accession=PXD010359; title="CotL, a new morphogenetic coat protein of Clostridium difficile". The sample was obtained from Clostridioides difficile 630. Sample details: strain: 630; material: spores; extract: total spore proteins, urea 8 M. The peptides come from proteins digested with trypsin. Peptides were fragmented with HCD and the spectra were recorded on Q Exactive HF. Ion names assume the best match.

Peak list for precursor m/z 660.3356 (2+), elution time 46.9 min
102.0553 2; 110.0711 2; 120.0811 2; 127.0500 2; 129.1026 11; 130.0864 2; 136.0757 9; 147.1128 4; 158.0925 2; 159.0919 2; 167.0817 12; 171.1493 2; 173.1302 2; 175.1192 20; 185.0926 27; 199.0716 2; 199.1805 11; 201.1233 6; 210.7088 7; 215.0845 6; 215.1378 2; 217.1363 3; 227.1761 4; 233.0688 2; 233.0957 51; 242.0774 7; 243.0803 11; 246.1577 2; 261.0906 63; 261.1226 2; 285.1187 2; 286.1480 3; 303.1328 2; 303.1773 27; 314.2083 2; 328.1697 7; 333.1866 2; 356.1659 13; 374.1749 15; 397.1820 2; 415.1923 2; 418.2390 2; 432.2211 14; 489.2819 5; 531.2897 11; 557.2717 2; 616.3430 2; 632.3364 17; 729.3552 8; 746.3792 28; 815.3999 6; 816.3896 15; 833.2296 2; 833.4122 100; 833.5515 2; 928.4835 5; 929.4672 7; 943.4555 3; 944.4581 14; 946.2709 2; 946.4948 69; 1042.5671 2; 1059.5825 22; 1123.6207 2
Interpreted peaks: y7 (833.4122) | y8 (946.4948) | b2 (261.0906) | a2 (233.0957) | y6 (746.3792) | y2 (303.1773) | y9 (1059.5825) | y1 (175.1192) | y5 (632.3364) | b3 (374.1749) | y7-NH3 (816.3896) | y3 (432.2211) | b3-H2O (356.1659) | y4 (531.2897) | int(IL-CO) (199.1805) | b2-H2O (243.0803) | y6-NH3 (729.3552) | y8-NH3 (929.4672) | int(LS) (201.1233) | y7-H2O (815.3999) | y8-H2O (928.4835) | int(IL) (227.1761) | y2-NH3 (286.1480) | y3-NH3 (415.1923) | a1 (102.0553) | y1-NH3 (158.0925) | int(SNT) (303.1328) | int(SNT-H2O) (285.1187) | int(LS-CO) (173.1302) | int(ILS) (314.2083)
Ranked matches:
1. EMILSNTVEQR (99%)
PTMs: none
Chemical formula: C54H94N16O20S
Precursor error: +1.2 ppm
Matched intensity: 78%
Cleavages seen: 9 of 10
From protein: Pyruvate, phosphate dikinase (ppdK, Q181Z4)